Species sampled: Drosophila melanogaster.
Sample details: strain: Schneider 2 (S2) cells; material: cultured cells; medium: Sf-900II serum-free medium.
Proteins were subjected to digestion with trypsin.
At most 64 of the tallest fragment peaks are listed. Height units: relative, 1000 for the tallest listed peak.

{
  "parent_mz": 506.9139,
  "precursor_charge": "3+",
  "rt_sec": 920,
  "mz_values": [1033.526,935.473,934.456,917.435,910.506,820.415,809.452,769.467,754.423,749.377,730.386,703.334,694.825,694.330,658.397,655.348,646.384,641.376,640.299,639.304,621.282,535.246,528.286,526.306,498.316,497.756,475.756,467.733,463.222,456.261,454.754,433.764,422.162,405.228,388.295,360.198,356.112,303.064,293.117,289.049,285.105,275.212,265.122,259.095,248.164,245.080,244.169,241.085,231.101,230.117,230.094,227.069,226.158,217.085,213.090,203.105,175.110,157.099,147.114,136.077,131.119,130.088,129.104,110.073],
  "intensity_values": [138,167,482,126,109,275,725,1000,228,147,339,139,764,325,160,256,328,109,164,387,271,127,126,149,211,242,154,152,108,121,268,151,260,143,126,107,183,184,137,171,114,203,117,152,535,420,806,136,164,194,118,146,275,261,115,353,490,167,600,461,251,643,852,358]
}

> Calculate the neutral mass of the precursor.
Using (m/z − 1.00728) × 3, the mass is 1517.720 Da.

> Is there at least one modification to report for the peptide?
No modification to report.

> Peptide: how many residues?
Peptide length = 13 residues.

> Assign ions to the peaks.
147.114 [y1 +K] | 248.164 [y2 +T] | 621.282 [y5 +DEE] | 749.377 [y6 +K] | 820.415 [y7 +A] | 934.456 [y8 +N] | 467.733 [y8^2] | 1033.526 [y9 +V] | 639.304 [y11^2 +DE] | 703.334 [y12^2 +Q] | 129.104 [y1-H2O] | 130.088 [y1-NH3] | 917.435 [y8-NH3] | 694.330 [y12-H2O^2] | 694.825 [y12-NH3^2]

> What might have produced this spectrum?
IQDEVNAKDEETK, 0.99

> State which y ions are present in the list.
y1, y2, y5, y6, y7, y8, y9, y11 and y12.